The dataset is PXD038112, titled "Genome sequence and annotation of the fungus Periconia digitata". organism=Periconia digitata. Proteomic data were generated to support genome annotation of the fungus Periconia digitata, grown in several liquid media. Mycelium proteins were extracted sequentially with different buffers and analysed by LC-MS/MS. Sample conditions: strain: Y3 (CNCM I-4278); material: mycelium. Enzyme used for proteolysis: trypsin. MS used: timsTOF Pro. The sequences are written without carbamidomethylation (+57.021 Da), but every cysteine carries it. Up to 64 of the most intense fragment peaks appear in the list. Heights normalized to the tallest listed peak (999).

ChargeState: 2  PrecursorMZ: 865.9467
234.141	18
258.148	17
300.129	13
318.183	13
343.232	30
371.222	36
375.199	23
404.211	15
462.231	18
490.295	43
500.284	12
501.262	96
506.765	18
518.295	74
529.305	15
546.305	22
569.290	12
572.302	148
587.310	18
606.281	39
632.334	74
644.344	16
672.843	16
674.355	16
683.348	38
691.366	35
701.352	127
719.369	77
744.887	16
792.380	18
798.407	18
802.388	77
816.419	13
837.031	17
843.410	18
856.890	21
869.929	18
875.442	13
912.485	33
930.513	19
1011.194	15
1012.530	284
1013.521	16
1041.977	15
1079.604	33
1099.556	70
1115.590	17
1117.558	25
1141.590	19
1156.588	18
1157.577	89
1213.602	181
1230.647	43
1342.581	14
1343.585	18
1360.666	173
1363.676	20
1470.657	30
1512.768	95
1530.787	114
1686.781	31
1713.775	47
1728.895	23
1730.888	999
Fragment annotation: 404.211 y3 +QEK, 501.262 y4 +P, 572.302 y5 +A, 701.352 y6 +E, 802.388 y7 +T, 1012.530 y9 +PI, 506.765 y9^2, 1099.556 y10 +S, 1156.588 y11 +G, 1213.602 y12 +G, 1360.666 y13 +F, 1530.787 y15 +GL, 258.148 b3 +SLG, 371.222 b4 +L, 518.295 b5 +F, 632.334 b7 +GG, 719.369 b8 +S, 816.419 b9 +P, 1230.647 b13, 683.348 y6-H2O, 1512.768 y15-H2O, 500.284 b5-H2O, 798.407 b9-H2O, 1141.590 b12-H2O, 343.232 a4, 1730.888 prec, 375.199 int. GLFG
Sequences that fit:
1) SLGLFGGSPITEAPQEK: 99%
Error: -5.7 ppm; Intensity explained: 77%; Measured neutral mass: 1729.879 Da